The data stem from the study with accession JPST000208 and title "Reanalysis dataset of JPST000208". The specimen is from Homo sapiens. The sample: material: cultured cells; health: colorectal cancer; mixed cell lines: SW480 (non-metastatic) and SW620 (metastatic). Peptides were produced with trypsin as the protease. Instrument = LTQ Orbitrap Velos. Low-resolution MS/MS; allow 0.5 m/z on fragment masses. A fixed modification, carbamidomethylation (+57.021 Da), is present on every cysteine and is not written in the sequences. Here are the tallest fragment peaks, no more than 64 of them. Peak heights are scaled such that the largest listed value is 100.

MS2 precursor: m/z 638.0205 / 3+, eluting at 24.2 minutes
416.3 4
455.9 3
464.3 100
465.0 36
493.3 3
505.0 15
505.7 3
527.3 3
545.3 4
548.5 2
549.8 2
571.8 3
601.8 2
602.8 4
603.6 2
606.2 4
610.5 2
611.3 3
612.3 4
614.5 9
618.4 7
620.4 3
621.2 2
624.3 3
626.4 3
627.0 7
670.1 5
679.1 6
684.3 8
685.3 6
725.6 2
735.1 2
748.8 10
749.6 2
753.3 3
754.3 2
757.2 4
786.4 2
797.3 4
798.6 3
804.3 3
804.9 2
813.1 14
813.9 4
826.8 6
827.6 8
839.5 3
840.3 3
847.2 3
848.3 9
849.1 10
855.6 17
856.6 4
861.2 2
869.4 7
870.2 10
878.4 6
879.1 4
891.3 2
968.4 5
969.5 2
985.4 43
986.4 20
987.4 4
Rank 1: AKAERENADIIREQIR, almost certain
Formula: C79H138N28O27; Precursor mass error: +5.8 ppm; Cleavages seen: 5 of 15; Stretches of unproven order: A1-E4, R5-D9, I10-R12, I15-R16
Labelled peaks: y3 at 416.3 | y4 at 545.3 | y7++ at 464.3 | y12+++ at 505.0 | b9 at 985.4 | b13++ at 748.8 | b14++ at 813.1 | y10++ or y15+++ at 614.5 | b12++ or y5-NH3 at 684.3 | y14-NH3++ or y14-H2O++ at 848.3 | b9 isotope at 986.4